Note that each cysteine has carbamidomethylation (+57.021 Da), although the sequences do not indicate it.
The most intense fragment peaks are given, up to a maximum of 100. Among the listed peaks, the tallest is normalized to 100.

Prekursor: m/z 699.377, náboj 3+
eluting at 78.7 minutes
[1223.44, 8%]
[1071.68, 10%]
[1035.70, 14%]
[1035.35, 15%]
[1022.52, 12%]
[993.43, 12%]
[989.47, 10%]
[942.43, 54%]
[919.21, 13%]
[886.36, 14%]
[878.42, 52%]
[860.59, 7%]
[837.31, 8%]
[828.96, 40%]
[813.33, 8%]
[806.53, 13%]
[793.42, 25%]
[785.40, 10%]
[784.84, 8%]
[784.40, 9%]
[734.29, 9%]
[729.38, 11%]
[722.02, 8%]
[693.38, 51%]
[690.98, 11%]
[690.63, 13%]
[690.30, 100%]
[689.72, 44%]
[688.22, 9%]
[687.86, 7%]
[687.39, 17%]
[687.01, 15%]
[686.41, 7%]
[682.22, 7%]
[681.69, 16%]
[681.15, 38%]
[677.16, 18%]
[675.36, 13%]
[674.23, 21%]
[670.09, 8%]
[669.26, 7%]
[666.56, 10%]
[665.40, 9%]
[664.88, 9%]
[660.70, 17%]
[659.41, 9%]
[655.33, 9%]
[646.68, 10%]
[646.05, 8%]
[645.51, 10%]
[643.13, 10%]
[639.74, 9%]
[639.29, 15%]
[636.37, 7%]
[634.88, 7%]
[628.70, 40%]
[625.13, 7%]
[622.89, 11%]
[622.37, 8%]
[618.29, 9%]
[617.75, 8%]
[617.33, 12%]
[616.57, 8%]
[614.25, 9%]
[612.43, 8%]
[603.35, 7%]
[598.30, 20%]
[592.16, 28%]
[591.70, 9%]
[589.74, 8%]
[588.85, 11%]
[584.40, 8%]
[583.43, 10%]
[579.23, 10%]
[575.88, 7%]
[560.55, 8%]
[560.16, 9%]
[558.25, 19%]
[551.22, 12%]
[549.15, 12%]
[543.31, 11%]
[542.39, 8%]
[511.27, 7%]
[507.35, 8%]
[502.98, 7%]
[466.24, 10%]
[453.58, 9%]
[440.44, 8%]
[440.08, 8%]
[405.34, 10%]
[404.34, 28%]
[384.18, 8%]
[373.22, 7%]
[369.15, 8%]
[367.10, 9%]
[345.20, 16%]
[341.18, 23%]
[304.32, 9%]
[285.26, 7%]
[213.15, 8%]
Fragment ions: {"b2": 213.15, "b3": 341.18, "b4": 440.44, "b5": 511.27, "y11++": 558.25, "y5": 579.23, "b6-NH3": 622.37, "y18+++": 628.70, "y6": 636.37, "b6": 639.29, "b12++": 646.05, "y13++ or b13-H2O++": 665.40, "precursor-H2O+++": 693.38, "y14++": 729.38, "y15++": 793.42, "y8": 806.53, "y16++": 828.96, "y17++": 878.42, "y18++": 942.43}
Hits: {"LVQVAQQTLATHGLGMSSVR": "near certain, 99%"}
PTMs: none
Bond coverage: 9 of 19
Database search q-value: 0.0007
From protein: Aminotransferase class I/classII large domain-containing protein (AB1Y20_004379, A0AB34IWH4)
Position in protein: 96-115
Protein's organism: Prymnesium parvum

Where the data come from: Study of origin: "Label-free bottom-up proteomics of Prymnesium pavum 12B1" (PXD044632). Organism: Prymnesium parvum. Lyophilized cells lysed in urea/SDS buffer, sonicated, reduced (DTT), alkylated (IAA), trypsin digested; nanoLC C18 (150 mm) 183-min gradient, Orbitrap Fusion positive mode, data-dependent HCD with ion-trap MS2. The digesting enzyme was trypsin. Run on Orbitrap Fusion, fragmented with CID. MS2 resolution: low (0.5 m/z tolerance).